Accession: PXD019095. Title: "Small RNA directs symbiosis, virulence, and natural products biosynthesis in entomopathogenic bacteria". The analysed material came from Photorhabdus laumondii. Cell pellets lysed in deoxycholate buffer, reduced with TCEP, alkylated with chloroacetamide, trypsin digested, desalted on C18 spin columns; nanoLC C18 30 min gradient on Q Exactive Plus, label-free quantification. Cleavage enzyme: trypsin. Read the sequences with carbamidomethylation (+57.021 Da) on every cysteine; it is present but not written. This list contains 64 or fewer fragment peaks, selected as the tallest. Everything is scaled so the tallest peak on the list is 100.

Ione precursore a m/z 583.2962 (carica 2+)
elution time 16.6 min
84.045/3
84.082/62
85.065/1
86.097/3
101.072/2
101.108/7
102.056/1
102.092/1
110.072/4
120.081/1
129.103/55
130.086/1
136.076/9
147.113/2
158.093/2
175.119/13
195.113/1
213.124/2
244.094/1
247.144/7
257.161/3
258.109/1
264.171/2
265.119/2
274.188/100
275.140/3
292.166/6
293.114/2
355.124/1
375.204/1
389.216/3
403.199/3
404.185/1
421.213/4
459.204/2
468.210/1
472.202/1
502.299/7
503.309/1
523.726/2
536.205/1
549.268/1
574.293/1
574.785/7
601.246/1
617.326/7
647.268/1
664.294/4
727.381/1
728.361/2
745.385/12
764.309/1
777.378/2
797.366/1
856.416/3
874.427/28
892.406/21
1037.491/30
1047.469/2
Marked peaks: 175.119 y1 +R; 274.188 y2 +V; 389.216 y3 +D; 502.299 y4 +I; 617.326 y5 +D; 745.385 y6 +Q; 874.427 y7 +E; 1037.491 y8 +Y; 292.166 b2 +KY; 421.213 b3 +E; 549.268 b4 +Q; 275.140 b4^2+; 664.294 b5 +D; 777.378 b6 +I; 892.406 b7 +D; 158.093 y1-NH3; 257.161 y2-NH3; 727.381 y6-H2O; 728.361 y6-NH3; 856.416 y7-H2O; 403.199 b3-H2O; 404.185 b3-NH3; 647.268 b5-NH3; 101.108 a1; 264.171 a2; 574.293 precursor-H2O^2+; 574.785 precursor-NH3^2+; 244.094 QD internal; 258.109 EQ internal; 265.119 YE-CO internal; 293.114 YE internal; 472.202 QDID internal; 536.205 YEQD internal; 84.045 imm. E-H2O; 84.082 imm. K-NH3; 86.097 imm. L/I; 101.072 imm. Q; 102.056 imm. E; 136.076 imm. Y; 503.309 y4 13C
Assignment: KYEQDIDVR
Conf.: confident, 99%
Not ruled out: -
Modified residues: none
Chemical formula: C50H80N14O18
Calculated monoisotopic mass: 1164.5775 Da
Matched intensity: 81%
Observed mass: 1164.578 Da